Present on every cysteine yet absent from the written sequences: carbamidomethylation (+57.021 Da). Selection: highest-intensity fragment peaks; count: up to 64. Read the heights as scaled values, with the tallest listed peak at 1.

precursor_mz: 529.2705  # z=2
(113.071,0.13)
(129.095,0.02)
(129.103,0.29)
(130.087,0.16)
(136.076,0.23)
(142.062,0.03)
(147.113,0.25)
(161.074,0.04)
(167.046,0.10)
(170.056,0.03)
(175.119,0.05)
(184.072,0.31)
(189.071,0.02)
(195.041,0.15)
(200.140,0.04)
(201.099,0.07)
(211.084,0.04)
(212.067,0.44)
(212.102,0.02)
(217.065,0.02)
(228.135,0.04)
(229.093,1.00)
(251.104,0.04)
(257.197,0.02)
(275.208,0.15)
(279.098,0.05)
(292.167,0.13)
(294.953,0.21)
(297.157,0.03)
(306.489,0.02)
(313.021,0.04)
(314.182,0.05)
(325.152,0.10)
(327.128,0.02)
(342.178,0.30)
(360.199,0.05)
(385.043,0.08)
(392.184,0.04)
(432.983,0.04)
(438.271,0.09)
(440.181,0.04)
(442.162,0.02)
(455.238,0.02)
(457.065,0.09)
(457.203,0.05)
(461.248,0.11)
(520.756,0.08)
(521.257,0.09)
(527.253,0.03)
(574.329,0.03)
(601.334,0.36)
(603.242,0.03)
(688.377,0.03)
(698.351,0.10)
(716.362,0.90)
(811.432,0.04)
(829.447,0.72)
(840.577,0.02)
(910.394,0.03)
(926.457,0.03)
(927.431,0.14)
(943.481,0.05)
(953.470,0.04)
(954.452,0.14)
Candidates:
1) NNIDYYKK (confidence 99%)
Mass error: +2.3 ppm
Share of listed intensity explained: 74%
Protein's organism: Homo sapiens
Observed mass: 1056.526 Da
Order not fixed by the main ion series: none
Labelled peaks:
mz,ion
147.11,y1
275.21,y2
438.27,y3
601.33,y4
716.36,y5
829.45,y6
943.48,y7
229.09,b2
342.18,b3
457.20,b4
129.10,y1-H2O
130.09,y1-NH3
257.20,y2-H2O
698.35,y5-H2O
811.43,y6-H2O
926.46,y7-NH3
211.08,b2-H2O
212.07,b2-NH3
325.15,b3-NH3
440.18,b4-NH3
603.24,b5-NH3
201.10,a2
314.18,a3
520.76,p-NH3^2
200.14,int(NI-CO)
228.14,int(NI)
251.10,int(DY-CO)
279.10,int(DY)
292.17,int(YK)
392.18,int(IDY)
442.16,int(DYY)
136.08,immonium Y
521.26,p-NH3^2 M+1

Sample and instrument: Taxon: Homo sapiens. Fragmentation technique: HCD.